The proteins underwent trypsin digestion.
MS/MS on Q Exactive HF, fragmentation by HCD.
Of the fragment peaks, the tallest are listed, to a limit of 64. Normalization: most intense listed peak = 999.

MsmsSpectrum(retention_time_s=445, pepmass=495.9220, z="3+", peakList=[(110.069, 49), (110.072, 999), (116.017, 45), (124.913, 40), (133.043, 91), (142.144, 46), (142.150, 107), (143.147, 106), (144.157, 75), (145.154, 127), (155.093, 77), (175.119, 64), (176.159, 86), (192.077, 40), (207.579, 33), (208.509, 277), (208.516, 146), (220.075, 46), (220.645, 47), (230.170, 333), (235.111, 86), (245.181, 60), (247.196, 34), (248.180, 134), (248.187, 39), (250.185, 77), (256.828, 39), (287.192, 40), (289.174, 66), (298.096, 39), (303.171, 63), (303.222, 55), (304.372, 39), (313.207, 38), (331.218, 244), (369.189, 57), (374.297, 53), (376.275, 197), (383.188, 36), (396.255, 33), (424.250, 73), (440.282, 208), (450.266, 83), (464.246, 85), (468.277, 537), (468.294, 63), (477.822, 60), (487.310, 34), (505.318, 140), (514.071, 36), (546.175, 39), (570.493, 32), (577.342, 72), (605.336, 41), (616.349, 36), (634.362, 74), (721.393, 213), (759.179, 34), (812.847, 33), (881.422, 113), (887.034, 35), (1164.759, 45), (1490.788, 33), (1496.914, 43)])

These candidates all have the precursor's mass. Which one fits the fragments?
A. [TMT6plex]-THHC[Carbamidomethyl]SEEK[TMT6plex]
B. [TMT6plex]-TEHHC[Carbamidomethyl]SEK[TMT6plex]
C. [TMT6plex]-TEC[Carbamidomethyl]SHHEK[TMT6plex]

Option A. A count of matched b and y ions gives 10 for A, 3 for B and 3 for C.

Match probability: 99%
Ions assigned: y1 at 376.275; y2 at 505.318; y3 at 634.362; y4 at 721.393; y5 at 881.422; b1 at 331.218; b2 at 468.277; b3 at 605.336; b3 2+ at 303.171; b4 2+ at 383.188; y2-H2O at 487.310; y3-H2O at 616.349; b2-H2O at 450.266; a1 at 303.222; a2 at 440.282; a3 at 577.342; internal-HC[Carbamidomethyl] at 298.096; immonium H at 110.072; immonium C(cam) at 133.043; intact tag at 230.170